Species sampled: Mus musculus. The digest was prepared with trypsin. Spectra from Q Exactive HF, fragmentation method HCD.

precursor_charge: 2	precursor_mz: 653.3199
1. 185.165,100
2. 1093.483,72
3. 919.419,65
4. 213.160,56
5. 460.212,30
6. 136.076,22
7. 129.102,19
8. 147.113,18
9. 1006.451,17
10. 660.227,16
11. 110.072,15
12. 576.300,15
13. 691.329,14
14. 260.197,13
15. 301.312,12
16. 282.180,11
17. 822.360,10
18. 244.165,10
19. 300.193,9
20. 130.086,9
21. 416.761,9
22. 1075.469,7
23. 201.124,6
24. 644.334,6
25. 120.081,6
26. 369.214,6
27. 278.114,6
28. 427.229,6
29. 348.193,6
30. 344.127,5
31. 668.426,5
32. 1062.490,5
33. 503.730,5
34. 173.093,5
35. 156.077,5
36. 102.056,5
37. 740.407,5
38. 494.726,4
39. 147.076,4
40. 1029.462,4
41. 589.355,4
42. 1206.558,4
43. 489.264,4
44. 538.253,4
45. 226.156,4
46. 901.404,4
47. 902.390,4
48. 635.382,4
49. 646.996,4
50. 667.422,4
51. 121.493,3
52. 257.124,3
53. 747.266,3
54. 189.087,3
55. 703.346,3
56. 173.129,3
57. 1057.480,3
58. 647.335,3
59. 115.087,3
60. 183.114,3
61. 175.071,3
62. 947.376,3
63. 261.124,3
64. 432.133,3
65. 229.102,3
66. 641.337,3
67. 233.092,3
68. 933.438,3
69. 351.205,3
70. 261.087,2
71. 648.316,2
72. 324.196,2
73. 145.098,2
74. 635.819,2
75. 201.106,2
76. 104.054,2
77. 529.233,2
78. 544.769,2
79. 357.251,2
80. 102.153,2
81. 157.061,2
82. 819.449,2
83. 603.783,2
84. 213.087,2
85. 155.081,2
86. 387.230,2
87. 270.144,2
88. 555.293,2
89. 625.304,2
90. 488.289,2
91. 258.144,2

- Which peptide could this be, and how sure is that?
  VLSSPMDSNDLK
Chance of being right: 99%

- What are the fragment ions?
  147.11 y1; 260.20 y2; 489.26 y4; 576.30 y5; 691.33 y6; 822.36 y7; 919.42 y8; 460.21 y8++; 1006.45 y9; 503.73 y9++; 1093.48 y10; 1206.56 y11; 603.78 y11++; 213.16 b2; 300.19 b3; 387.23 b4; 129.10 y1-H2O; 130.09 y1-NH3; 901.40 y8-H2O; 902.39 y8-NH3; 494.73 y9-H2O++; 1075.47 y10-H2O; 282.18 b3-H2O; 369.21 b4-H2O; 185.17 a2; 147.08 internal SS-CO; 157.06 internal SS-H2O; 173.13 internal LS-CO; 175.07 internal SS; 183.11 internal LS-H2O; 201.11 internal PM-CO; 201.12 internal LS; 229.10 internal PM; 344.13 internal PMD; 432.13 internal DSND; 660.23 internal PMDSND; 104.05 Imm-M

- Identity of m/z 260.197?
  The peak at m/z 260.197 is y2: the last 2 residues (LK), charge 1+.